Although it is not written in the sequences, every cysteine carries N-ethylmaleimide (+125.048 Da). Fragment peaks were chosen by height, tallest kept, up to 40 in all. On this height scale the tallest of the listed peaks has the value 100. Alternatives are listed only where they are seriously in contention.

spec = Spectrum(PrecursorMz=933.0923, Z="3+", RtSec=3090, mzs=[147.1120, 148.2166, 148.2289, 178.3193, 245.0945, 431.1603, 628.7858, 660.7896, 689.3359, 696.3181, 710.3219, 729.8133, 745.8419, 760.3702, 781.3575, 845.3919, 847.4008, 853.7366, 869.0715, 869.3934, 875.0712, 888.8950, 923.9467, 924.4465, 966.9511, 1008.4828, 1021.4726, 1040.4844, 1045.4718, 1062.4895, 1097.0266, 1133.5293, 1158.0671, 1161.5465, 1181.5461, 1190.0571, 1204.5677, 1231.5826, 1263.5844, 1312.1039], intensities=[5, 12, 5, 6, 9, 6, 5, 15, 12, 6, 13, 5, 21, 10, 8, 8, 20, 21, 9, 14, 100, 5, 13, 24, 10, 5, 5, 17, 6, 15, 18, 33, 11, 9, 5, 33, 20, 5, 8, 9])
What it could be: {"SSPM(ox)GELFRPDNM(ox)VAAQSSAGNNWAK": "99%"}
Modifications: oxidation on M4 and oxidation on M13
Chemical formula: C117H181N35O41S2
Calculated mass: 2796.2596 Da
Bonds covered: 15 of 25
Neutral mass: 2796.255 Da
Order not shown by the fragments: P10-V14, Q17-S18, G21-A25
Annotated peaks:
| m/z | ion |
|---|---|
| 147.1120 | y1 |
| 245.0945 | int PM(ox) |
| 431.1603 | int PM(ox)GE |
| 689.3359 | y6 |
| 760.3702 | y7 |
| 847.4008 | y8 |
| 875.0712 | y24^3 |
| 888.8950 | y17^2 |
| 966.9511 | y18^2 |
| 1008.4828 | y19-64^2 |
| 1021.4726 | b9 |
| 1040.4844 | y19^2 |
| 1045.4718 | y10-17 |
| 1062.4895 | y10 |
| 1097.0266 | y20^2 |
| 1133.5293 | y11 |
| 1161.5465 | y21^2 |
| 1181.5461 | y22-17^2 |
| 1190.0571 | y22^2 |
| 1204.5677 | y12 |
| 1231.5826 | y23-64^2 |
| 1263.5844 | y23^2 |
| 1312.1039 | y24^2 |

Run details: Organisms in this study: Yarrowia lipolytica and Rhodotorula toruloides. Conditions of this sample: strain: IFO0880; material: cells; method: label-free data-dependent acquisition, Orbitrap Fusion Lumos. Proteins were cut into peptides with trypsin. Fragmentation | HCD.